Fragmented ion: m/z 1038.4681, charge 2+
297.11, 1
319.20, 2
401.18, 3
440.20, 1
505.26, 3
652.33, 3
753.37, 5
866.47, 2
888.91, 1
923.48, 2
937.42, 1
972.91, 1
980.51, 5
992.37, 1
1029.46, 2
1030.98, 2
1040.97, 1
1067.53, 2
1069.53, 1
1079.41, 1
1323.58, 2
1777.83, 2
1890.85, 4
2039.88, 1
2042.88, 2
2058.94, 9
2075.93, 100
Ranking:
1) NANTGFN[-17.0265]GSYSGGITFGETAK, probability 70%
Identified fragments: 2075.93 = precursor; 980.51 = y10; 753.37 = y7; 1890.85 = y19; 652.33 = y6; 505.26 = y5; 401.18 = b4; 923.48 = y9; 1067.53 = y11; 866.47 = y8; 1029.46 = precursor-H2O 2+; 1323.58 = b14; 319.20 = y3; 1079.41 = b11-NH3; 937.42 = y19-NH3 2+; 992.37 = b10-NH3; 440.20 = b5-H2O; 888.91 = y18 2+

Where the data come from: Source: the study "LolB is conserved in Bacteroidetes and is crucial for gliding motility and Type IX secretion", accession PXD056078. Taxonomy: Flavobacterium johnsoniae. Protease used: trypsin. Source instrument: timsTOF Pro.